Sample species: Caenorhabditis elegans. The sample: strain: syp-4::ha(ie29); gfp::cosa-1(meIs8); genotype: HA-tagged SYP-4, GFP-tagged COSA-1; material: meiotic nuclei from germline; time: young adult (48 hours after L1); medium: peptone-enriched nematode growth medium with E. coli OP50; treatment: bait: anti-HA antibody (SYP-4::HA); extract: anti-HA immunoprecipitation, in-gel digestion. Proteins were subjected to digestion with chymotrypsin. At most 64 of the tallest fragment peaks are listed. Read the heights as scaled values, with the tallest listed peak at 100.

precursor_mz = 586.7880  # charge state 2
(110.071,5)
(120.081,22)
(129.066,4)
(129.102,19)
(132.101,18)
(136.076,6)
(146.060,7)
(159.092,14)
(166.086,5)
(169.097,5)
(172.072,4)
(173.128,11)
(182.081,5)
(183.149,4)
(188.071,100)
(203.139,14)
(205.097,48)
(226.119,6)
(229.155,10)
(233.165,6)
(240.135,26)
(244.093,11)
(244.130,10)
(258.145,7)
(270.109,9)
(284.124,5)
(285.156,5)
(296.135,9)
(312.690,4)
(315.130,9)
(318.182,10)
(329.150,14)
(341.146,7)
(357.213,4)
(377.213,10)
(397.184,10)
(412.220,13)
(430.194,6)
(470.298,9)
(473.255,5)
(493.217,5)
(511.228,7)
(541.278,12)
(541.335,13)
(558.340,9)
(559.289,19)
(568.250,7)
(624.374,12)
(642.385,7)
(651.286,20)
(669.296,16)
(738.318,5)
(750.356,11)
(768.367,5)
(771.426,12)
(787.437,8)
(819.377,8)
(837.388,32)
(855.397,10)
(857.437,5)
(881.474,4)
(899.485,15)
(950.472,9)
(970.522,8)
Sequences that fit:
  TGHTNGTVSLW (0.99)
Modified residues: none | Precursor error: -0.6 ppm | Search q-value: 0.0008 | Organism: Caenorhabditis elegans | Neutral mass: 1171.561 Da | Specificity: one end was not made by the enzyme | Order not fixed by the main ion series: T1-H3
What each peak is: y1 205.097, b9-H2O 837.388, internal GTV-H2O 240.135, b7-H2O 651.286, b7 669.296, imm(W) 159.092, b8-H2O 750.356, b4 397.184, y2 318.182, b9 855.397, b10-H2O 950.472, b3 296.135, internal GTV 258.145, b6 568.250, b5 511.228, b5-H2O 493.217, imm(H) 110.071, b8 768.367